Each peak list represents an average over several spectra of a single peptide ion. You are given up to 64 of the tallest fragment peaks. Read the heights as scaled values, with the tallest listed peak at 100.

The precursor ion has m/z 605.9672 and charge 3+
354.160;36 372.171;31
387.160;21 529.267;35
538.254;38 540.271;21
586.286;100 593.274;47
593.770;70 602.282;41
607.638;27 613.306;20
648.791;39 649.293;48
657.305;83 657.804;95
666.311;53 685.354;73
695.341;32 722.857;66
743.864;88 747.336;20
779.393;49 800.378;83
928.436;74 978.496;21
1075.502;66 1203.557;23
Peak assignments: y6 = 586.286 | y12-NH3++ = 657.804 | y8 = 800.378 | y12-H2O++ = 657.305 | y9 = 928.436 | y7 = 685.354 | y11-NH3++ = 593.770 | y13++ = 722.857 | y10 = 1075.502 | y12++ = 666.311 | y14++ = 779.393 | y11-H2O++ = 593.274 | y11++ = 602.282 | y10++ = 538.254 | b3-H2O = 354.160 | y5 = 529.267 | b3 = 372.171 | y11 = 1203.557 | b5 = 613.306
Potential peptides: {"EELLQQFQDVGSHGTK": "very high, 99%"}
Residues the ladder does not order: S12-K16

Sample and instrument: Biological source: Zea mays. Fragment ions were generated by CID.